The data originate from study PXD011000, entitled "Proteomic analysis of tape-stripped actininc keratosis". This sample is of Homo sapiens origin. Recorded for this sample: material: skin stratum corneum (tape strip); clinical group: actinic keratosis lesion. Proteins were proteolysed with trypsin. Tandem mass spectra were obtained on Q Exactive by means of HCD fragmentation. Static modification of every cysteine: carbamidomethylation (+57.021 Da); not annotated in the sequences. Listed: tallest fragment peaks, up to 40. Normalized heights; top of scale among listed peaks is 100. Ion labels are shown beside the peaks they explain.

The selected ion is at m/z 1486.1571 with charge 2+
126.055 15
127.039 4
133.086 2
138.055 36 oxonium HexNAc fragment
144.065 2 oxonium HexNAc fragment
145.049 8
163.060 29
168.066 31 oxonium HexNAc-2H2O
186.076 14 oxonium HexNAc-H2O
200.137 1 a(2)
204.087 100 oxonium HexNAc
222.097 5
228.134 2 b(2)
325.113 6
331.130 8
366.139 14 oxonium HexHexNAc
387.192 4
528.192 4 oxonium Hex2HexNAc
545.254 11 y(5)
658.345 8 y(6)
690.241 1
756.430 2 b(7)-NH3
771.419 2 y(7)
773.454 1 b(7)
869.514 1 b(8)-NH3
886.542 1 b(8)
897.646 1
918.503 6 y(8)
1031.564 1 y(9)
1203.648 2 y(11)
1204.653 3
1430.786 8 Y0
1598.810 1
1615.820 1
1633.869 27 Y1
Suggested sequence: N(HexNAc2Hex7)ITAIFILPDEGK (prob. 0.90)
Modifications: an N-glycan of composition HexNAc2Hex7 on N1; Formula: C124H203N17O65; Calculated mass: 2970.3102 Da; Explained intensity: 76%; Cleavages seen: 6 of 12; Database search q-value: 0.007; Protein match: Serpin A12 (SERPINA12, Q8IW75); Location: 267-279; Taxon: Homo sapiens; Stretches of unproven order: N1-I2, T3-A4, P9-K13